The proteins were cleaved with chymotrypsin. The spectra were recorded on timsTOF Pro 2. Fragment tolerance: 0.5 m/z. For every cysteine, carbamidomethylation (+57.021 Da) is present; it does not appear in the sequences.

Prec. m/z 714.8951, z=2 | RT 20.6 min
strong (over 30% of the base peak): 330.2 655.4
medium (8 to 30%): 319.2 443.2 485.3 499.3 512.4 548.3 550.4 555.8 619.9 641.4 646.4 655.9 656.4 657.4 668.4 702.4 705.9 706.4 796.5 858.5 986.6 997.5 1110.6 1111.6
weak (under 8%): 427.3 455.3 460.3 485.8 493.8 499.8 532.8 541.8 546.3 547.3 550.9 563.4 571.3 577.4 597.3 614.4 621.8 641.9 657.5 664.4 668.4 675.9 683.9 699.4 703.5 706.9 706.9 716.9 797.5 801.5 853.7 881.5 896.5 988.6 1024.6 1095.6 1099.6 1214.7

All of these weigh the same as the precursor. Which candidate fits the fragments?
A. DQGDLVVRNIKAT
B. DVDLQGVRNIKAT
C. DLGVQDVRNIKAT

Option B. Count the b and y ions that match: 11 for A, 20 for B and 11 for C.

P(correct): 99%
Marked peaks: y_3 319.2, y_5 546.3, y_6 702.4, y_7 801.5, y_8 858.5, y_9 986.6, y_9++ 493.8, y_10 1099.6, y_10++ 550.4, y_11 1214.7, y_12++ 657.4, b_3 330.2, b_4 443.2, b_5 571.3, b_9 997.5, b_9++ 499.3, b_10 1110.6, b_10++ 555.8, b_11++ 619.9, b_12++ 655.4, a_7 699.4, parent-H2O++ 705.9, y_6 M+1 703.5, b_10 M+1 1111.6